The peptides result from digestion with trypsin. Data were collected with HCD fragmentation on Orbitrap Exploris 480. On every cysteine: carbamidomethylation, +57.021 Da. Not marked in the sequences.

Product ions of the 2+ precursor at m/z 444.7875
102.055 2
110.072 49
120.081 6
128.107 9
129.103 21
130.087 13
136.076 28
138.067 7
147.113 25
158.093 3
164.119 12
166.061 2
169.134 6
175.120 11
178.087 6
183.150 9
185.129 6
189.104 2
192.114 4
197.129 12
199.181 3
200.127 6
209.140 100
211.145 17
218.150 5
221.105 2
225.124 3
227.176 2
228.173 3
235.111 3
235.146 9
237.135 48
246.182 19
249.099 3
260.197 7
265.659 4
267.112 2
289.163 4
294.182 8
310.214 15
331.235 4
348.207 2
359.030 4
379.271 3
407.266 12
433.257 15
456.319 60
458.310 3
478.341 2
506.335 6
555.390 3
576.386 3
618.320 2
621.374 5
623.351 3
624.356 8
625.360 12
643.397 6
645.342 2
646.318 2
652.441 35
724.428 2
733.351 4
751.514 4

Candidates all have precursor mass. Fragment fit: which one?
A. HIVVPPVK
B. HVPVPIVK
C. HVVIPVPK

Candidate B.

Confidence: 99%
Peak annotations: imm(H) (110.072); y1-H2O (129.103); y1-NH3 (130.087); y1 (147.113); internal VP-CO (169.134); internal PI-CO (183.150); internal VP (197.129); a2 (209.140); internal PI (211.145); y2-H2O (228.173); b2 (237.135); y2 (246.182); b5++ (265.659); internal PVP (294.182); internal VPI (310.214); internal PVPI (407.266); b4 (433.257); y4 (456.319); internal PVPIV (506.335); y5 (555.390); b6 (643.397); y6 (652.441); y7 (751.514)